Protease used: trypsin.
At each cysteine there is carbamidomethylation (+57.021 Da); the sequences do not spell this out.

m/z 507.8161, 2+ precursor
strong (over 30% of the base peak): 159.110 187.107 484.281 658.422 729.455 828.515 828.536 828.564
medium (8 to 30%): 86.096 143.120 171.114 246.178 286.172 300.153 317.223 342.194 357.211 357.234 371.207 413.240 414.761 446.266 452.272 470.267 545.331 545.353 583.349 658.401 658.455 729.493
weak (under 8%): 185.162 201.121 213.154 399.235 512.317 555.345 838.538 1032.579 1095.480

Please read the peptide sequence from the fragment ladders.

Taking the precursor at m/z 507.8161 with its charge of 2+, we get a neutral mass of 1013.618 Da.

y ladder from the C-terminus, baseline water + proton = 19.018:
y2 246.178: +227.160 = a gap (could be K + V, in either order)
y3 317.223: +71.045 = A
y4 446.266: +129.043 = E
y5 545.331: +99.065 = V
y6 658.422: +113.091 = L/I
y7 729.455: +71.033 = A
y8 828.515: +99.060 = V
Mass difference, last y ion to MH+: 186.11 = a gap (could be S + V, in either order)

b series read N-terminus first; origin at a proton (1.007):
b2 187.107: +186.100 = a gap (could be S + V, in either order)
b3 286.172: +99.065 = V
b4 357.211: +71.039 = A

Reading, N- to C-terminus: [186.100]VALVEA[227.160] (unresolved stretches are given as masses). Any L could be I.

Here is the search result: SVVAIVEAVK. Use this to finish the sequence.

SV weighs 186.100, for the gap of 186.100.
VK weighs 227.163, for the gap of 227.160.
Calculated mass 1013.612 Da; observed 1013.618 Da.

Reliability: 0.99
Identified fragments: 86.10 (L/I immonium); 159.11 (a2); 171.11 (internal VA); 187.11 (b2); 246.18 (y2); 286.17 (b3); 300.15 (internal VEA); 317.22 (y3); 357.21 (b4); 413.24 (internal AIVE); 414.76 (y8++); 446.27 (y4); 545.33 (y5); 658.42 (y6); 729.46 (y7); 828.52 (y8)